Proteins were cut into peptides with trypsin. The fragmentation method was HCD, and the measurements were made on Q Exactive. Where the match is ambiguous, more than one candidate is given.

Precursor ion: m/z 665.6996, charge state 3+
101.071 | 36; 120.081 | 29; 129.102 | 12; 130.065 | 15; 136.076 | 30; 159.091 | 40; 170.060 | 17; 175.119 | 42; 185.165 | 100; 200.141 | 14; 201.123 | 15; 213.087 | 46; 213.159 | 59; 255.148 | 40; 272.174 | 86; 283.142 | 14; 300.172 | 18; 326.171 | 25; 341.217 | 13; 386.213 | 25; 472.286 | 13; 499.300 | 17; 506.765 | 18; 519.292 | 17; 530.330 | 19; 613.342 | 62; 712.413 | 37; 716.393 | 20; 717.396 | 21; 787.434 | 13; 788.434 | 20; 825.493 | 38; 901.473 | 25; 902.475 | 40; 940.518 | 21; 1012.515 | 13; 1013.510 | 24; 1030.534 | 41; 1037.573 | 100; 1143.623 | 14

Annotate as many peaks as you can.
- 101.07: immonium Q
- 175.12: y1
- 185.17: a2
- 201.12: int VT
- 213.09: int PD
- 213.16: b2
- 255.15: y2-NH3
- 272.17: y2
- 326.17: int PDL
- 386.21: y3
- 499.30: y4
- 519.29: y9++
- 613.34: y5
- 712.41: y6
- 825.49: y7
- 940.52: y8
- 1037.57: y9

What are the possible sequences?
IVTSVSAQTAPDLVNLNPR
ID confidence: almost certain